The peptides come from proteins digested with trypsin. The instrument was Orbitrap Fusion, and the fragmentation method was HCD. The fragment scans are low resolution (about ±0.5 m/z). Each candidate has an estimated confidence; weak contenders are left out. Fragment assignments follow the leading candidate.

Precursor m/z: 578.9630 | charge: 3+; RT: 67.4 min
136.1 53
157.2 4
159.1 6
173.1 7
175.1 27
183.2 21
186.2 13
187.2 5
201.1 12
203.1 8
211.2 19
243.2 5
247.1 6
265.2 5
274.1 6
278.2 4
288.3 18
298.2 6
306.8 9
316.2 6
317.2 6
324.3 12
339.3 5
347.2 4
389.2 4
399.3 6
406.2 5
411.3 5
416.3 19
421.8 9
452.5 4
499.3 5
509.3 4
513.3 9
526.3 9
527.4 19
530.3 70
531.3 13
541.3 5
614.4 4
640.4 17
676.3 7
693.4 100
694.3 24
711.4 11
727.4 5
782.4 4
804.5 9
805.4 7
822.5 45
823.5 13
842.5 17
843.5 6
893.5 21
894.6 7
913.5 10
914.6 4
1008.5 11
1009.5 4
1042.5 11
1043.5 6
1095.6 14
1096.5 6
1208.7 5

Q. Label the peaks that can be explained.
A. y1+ +R 175.1, y2+ +L 288.3, y3+ +Q 416.3, y4+ +N 530.3, y5+ +Y 693.4, y5++ 347.2, y6+ +E 822.5, y7+ +A 893.5, y8+ +D 1008.5, y9+ +S 1095.6, y10+ +L 1208.7, b3+ +MGK 317.2, b3++ 159.1, b5+ +PI 527.4, b6+ +L 640.4, b7+ +S 727.4, b8+ +D 842.5, b8++ 421.8, b9+ +A 913.5, b10+ +E 1042.5, y1-H2O+ 157.2, y3-NH3+ 399.3, y5-NH3+ 676.3, y6-H2O+ 804.5, b5-H2O+ 509.3, a5+ 499.3, Imm-Y 136.1, y4+ isotope 531.3, y5+ isotope 694.3, y6+ isotope 823.5, b8+ isotope 843.5, y7+ isotope 894.6, b9+ isotope 914.6, y8+ isotope 1009.5, b10+ isotope 1043.5, y9+ isotope 1096.5

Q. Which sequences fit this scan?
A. MGKPILSDAEYNQLR
Confidence in the match: 99%

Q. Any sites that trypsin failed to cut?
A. None were missed.

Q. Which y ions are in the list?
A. y1, y2, y3, y4, y5, y6, y7, y8, y9 and y10.